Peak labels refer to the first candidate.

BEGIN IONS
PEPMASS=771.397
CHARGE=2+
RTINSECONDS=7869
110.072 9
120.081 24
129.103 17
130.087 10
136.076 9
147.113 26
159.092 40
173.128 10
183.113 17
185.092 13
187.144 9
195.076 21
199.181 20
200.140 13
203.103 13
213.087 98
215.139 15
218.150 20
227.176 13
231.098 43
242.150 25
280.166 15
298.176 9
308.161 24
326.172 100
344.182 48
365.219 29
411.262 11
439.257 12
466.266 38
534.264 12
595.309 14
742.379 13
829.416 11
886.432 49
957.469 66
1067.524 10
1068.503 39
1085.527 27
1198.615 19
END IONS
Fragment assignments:
| m/z | ion |
|---|---|
| 147.113 | y(1) |
| 218.150 | y(2) |
| 365.219 | y(3) |
| 466.266 | y(4) |
| 595.309 | y(5) |
| 742.379 | y(6) |
| 829.416 | y(7) |
| 886.432 | y(8) |
| 957.469 | y(9) |
| 1085.527 | y(10) |
| 1198.615 | y(11) |
| 231.098 | b(2) |
| 344.182 | b(3) |
| 129.103 | y(1)-H2O |
| 130.087 | y(1)-NH3 |
| 200.140 | y(2)-H2O |
| 1067.524 | y(10)-H2O |
| 1068.503 | y(10)-NH3 |
| 534.264 | y(10)-H2O 2+ |
| 213.087 | b(2)-H2O |
| 326.172 | b(3)-H2O |
| 439.257 | b(4)-H2O |
| 203.103 | a(2) |
| 187.144 | TL-CO internal |
| 199.181 | LL-CO internal |
| 215.139 | TL internal |
| 227.176 | LL internal |
| 242.150 | LQ internal |
| 120.081 | imm F |
What it could be:
1. ETLLQAGSFETFAK (prob. 99%)
Modifications: none
Chemical formula: C70H108N16O23
Calculated monoisotopic mass: 1540.7773 Da
Matched intensity: 82%
Bond coverage: 12 of 13
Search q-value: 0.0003
Organism: Caenorhabditis elegans
Measured neutral mass: 1540.779 Da
Order not shown by the fragments: E1-T2

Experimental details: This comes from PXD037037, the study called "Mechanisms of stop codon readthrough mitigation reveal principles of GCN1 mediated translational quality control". Species listed for the study: Caenorhabditis elegans and Homo sapiens. The protein sample was treated with trypsin for digestion. Run on Q Exactive HF, fragmented with HCD.